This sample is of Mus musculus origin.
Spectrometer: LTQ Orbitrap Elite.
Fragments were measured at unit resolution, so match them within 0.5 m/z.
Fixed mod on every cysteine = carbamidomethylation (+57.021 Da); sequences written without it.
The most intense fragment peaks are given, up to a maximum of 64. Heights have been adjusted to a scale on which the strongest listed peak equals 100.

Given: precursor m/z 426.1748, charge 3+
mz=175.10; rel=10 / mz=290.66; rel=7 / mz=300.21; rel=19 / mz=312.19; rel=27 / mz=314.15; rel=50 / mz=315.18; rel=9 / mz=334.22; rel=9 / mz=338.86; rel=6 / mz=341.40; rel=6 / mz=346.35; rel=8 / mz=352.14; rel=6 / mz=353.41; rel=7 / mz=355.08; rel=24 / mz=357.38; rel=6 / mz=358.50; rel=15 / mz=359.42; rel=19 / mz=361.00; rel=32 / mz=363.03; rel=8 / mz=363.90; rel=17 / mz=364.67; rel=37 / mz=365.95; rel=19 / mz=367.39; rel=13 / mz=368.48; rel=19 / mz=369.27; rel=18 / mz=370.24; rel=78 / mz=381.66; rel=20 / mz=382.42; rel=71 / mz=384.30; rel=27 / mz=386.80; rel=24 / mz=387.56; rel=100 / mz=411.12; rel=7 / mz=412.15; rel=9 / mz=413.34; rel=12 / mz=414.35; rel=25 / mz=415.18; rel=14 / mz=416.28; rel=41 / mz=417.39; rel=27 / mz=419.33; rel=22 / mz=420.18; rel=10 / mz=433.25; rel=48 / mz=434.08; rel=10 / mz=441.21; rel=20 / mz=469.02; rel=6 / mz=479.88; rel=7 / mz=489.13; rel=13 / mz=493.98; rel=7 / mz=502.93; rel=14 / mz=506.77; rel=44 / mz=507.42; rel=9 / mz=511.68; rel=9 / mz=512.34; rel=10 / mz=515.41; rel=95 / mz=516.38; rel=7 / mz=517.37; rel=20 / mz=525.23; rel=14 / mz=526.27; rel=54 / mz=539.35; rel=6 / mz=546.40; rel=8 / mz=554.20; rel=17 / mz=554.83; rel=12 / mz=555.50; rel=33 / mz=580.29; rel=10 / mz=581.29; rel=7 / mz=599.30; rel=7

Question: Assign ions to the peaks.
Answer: {"y1 +R": 175.10, "y2 +H": 312.19, "y3 +E": 441.21, "y4 +A": 512.34, "y5 +S": 599.30, "y5²⁺": 300.21, "y7²⁺ +EH": 433.25, "y8²⁺ +F": 506.77, "y9²⁺ +P": 555.50, "b3 +S[+79.9663]PF": 412.15, "b3-H3PO4": 314.15, "b5-H3PO4": 580.29, "b5-H3PO4²⁺": 290.66, "b6-H3PO4²⁺": 334.22, "b9-H3PO4²⁺": 502.93}

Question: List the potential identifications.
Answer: S[+79.9663]PFEHSAEHR (almost certain)

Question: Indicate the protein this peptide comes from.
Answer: Chromodomain-helicase-DNA-binding protein 1 (Chd1, P40201), residues 1690 to 1699.